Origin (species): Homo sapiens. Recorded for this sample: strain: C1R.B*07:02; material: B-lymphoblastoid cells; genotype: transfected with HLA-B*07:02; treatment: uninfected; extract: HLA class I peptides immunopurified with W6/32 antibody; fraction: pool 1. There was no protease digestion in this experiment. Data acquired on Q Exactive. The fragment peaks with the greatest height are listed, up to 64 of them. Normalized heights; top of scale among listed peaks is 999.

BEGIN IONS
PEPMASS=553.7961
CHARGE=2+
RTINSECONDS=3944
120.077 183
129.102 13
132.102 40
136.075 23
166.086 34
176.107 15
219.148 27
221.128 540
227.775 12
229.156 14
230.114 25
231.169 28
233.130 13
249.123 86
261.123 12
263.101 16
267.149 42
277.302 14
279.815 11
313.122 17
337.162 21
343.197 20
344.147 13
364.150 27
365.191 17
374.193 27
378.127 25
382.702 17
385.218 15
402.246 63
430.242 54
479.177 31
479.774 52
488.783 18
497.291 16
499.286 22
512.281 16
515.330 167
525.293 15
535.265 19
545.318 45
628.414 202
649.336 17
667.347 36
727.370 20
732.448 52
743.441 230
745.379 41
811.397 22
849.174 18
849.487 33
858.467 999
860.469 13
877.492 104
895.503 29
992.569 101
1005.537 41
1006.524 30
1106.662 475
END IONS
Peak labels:
  132.102 y1
  402.246 y3
  515.330 y4
  628.414 y5
  743.441 y6
  858.467 y7
  1005.537 y8
  249.123 b2
  364.150 b3
  479.177 b4
  385.218 y3-17
  221.128 a2
  263.101 internal-FD
  344.147 internal-DDL
  378.127 internal-FDD
Best candidate: TFDDLLNRL (high)
Elemental formula: C49H79N13O16; Mass error: +0.8 ppm; Species: Homo sapiens; Order not shown by the fragments: N7-R8